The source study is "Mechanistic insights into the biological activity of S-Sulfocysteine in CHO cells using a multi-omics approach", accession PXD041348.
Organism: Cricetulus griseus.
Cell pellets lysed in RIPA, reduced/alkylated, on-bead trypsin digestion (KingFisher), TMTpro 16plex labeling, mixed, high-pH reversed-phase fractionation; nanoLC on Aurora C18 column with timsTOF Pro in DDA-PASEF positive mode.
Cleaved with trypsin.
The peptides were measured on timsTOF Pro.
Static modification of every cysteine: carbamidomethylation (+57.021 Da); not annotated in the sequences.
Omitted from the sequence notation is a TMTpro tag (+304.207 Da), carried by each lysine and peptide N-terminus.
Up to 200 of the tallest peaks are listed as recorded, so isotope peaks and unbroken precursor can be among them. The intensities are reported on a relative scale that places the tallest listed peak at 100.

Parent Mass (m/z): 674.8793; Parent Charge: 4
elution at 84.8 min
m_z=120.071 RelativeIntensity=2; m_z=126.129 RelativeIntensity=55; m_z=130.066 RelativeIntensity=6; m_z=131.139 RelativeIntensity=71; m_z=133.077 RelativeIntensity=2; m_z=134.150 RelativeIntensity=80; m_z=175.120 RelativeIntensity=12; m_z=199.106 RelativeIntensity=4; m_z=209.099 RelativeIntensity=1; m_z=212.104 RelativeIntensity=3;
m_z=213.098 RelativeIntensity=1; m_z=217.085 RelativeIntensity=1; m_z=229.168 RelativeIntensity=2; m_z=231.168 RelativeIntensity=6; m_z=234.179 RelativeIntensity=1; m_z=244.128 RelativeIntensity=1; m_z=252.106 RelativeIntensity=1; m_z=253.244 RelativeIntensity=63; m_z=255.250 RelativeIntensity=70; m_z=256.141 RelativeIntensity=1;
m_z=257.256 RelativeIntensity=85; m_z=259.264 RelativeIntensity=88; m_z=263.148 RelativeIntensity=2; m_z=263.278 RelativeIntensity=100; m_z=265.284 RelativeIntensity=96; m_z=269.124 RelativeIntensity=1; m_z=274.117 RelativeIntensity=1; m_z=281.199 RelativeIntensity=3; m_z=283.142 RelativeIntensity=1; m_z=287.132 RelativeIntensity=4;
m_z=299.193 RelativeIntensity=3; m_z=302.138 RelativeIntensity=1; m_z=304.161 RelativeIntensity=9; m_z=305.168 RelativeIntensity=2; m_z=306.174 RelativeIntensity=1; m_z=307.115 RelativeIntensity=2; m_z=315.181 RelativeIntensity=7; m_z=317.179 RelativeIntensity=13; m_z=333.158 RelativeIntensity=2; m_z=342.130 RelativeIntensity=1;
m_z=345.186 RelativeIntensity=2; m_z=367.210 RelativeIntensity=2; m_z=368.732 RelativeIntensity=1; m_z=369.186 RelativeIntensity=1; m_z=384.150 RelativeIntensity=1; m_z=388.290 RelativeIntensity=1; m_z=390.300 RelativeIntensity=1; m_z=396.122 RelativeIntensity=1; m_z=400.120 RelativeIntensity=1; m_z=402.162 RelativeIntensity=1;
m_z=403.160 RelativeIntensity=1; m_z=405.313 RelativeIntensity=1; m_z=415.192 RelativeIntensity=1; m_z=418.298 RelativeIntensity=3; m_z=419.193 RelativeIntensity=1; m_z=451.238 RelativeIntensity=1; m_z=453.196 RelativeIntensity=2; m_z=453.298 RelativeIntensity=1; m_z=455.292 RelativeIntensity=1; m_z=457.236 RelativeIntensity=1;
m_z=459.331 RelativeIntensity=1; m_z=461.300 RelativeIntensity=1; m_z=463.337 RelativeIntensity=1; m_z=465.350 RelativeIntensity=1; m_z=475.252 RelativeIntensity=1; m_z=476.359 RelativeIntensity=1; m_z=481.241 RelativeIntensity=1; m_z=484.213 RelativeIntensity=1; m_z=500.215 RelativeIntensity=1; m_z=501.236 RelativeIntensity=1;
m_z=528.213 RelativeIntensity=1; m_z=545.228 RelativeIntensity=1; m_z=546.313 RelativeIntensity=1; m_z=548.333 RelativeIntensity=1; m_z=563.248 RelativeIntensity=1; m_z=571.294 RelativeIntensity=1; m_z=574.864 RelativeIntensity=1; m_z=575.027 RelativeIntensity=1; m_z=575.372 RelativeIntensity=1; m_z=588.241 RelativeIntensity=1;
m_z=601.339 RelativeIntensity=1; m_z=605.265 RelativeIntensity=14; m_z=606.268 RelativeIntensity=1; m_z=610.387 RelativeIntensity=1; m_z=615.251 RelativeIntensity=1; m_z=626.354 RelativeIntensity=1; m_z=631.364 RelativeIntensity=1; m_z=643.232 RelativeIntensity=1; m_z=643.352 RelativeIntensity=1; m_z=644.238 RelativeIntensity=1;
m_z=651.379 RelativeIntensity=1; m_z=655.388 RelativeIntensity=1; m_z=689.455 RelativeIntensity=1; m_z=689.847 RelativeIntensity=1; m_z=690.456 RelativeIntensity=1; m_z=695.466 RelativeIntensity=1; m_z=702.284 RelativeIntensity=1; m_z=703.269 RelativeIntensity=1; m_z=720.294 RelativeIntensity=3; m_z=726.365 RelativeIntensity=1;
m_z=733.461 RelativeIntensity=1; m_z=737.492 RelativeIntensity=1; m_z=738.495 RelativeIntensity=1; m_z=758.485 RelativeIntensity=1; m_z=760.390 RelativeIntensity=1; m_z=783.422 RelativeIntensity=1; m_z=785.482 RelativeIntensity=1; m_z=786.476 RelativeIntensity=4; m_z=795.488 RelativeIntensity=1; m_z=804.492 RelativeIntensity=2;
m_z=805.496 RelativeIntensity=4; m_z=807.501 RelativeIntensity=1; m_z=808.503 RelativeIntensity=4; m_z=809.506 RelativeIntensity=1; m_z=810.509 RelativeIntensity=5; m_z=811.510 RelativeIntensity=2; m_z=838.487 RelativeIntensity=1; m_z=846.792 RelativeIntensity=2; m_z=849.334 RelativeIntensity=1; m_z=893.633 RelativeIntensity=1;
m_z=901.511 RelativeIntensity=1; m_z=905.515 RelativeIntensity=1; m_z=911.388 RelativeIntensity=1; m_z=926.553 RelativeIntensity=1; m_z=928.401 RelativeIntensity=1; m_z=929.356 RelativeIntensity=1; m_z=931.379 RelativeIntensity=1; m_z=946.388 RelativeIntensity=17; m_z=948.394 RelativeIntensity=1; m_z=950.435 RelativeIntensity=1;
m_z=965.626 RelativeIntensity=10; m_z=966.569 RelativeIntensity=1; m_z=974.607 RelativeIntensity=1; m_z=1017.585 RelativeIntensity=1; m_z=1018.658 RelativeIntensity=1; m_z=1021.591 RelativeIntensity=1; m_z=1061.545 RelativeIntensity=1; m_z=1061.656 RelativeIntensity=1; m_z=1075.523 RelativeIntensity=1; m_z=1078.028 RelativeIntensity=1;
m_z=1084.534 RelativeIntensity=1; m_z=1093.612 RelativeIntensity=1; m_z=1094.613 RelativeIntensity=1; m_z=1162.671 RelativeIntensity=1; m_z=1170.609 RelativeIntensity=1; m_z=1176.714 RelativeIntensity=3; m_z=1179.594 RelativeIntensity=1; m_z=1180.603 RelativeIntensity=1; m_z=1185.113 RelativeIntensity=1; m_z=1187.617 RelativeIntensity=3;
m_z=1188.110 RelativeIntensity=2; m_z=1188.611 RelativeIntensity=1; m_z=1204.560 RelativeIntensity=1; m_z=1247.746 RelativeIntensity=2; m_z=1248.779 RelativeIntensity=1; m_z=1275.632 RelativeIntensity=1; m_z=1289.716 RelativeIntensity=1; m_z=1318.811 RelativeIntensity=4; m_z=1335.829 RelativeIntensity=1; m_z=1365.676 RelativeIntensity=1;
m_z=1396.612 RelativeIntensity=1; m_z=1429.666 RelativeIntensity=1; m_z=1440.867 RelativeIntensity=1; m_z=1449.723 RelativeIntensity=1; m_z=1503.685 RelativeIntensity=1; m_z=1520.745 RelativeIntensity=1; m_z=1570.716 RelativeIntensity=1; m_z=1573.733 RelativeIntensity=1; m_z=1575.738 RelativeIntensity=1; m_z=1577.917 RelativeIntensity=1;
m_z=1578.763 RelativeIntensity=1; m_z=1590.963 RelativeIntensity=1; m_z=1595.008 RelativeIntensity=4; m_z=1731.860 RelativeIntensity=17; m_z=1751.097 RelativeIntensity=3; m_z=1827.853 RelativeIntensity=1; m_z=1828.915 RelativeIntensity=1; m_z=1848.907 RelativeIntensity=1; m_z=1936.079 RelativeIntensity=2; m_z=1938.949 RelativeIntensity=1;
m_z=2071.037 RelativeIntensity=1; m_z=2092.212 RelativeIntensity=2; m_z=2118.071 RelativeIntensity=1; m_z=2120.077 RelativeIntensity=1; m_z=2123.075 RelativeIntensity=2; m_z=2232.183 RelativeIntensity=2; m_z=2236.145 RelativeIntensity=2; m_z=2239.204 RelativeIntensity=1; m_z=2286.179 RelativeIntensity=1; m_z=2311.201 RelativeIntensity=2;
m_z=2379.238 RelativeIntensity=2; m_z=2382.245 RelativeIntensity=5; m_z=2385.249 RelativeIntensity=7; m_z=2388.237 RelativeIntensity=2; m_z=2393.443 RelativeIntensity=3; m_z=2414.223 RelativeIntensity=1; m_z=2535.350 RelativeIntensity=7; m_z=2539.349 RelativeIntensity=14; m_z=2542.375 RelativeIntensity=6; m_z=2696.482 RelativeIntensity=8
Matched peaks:
126.13	reporter
131.14	reporter
134.15	reporter
175.12	y1
287.13	y2-NH3
304.16	y2
390.30	a1
402.16	y3-NH3
418.30	b1
419.19	y3
588.24	y4-NH3
605.27	y4
606.27	y4 iso1
651.38	b7-NH3^2
689.85	y8^2
702.28	y5-H2O
703.27	y5-NH3
720.29	y5
760.39	y14^3
849.33	y6
929.36	y7-NH3
946.39	y7
965.63	b3
1176.71	b5
1247.75	b6
1318.81	b7
1449.72	y9
1520.75	y10
1731.86	y12
1751.10	b8
2092.21	b11
2696.48	precursor
Call: IKDPNAAKPEDWDER
Reliability: probable
Also possible: none
Modified residues: only the fixed ones; Molecular formula: C101[13C]21H193N25[15N]6O36; Share of listed intensity explained: 31%; Backbone bonds with an ion: 12 of 14; Protein: Calreticulin (H671_3g9525, G3HCX8); Taxon: Cricetulus griseus